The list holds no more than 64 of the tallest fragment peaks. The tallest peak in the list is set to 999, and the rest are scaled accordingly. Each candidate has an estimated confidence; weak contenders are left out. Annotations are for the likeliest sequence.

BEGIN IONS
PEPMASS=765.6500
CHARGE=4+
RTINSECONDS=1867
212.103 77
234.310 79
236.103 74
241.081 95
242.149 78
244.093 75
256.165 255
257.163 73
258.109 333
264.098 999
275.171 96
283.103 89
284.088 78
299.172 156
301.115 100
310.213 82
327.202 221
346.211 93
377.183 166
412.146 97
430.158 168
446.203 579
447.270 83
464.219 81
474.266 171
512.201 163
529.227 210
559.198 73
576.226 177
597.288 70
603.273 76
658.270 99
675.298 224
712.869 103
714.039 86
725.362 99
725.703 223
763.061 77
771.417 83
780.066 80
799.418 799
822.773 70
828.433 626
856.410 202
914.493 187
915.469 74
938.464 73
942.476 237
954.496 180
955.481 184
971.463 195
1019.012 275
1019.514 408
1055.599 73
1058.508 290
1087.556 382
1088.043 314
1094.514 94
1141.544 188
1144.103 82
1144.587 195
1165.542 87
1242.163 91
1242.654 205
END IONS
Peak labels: a2 = 236.103; y2-H2O = 257.163; b2 = 264.098; y2 = 275.171; int(IPV) = 310.213; y3 = 346.211; b3 = 377.183; b4-H2O = 446.203; int(PVIH) = 447.270; b4 = 464.219; y4 = 474.266; y19^3 = 725.362; y19^3 iso1 = 725.703; y20^3 = 763.061; y22^3 = 828.433; b16-H2O^2 = 915.469; y8 = 942.476; y17^2 = 954.496; y18^2 = 1019.012; y18^2 iso1 = 1019.514; y19^2 = 1087.556; y20^2 = 1144.103; y22^2 = 1242.163; y22^2 iso1 = 1242.654
Possible sequences:
1. [Carbamyl]-GYISIPVIHEQNVTRPAAQPSFHQAQK, 90%
PTMs: carbamylation on the N-terminus
Molecular formula: C136H211N41O40
Intensity explained: 46%
Observed mass: 3058.571 Da
Stretches of unproven order: G1-Y2, P6-V7, Q11-Q19, P20-H23, Q26-K27

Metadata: The sample under study is from Homo sapiens. Sample details: material: lung tissue; clinical group: adjacent non-tumor lung; method: label-free LC-MS/MS, Q Exactive, basic reversed-phase fractionation; fraction: bRPLC fraction 08. The protease here was trypsin. The fragments were produced by HCD.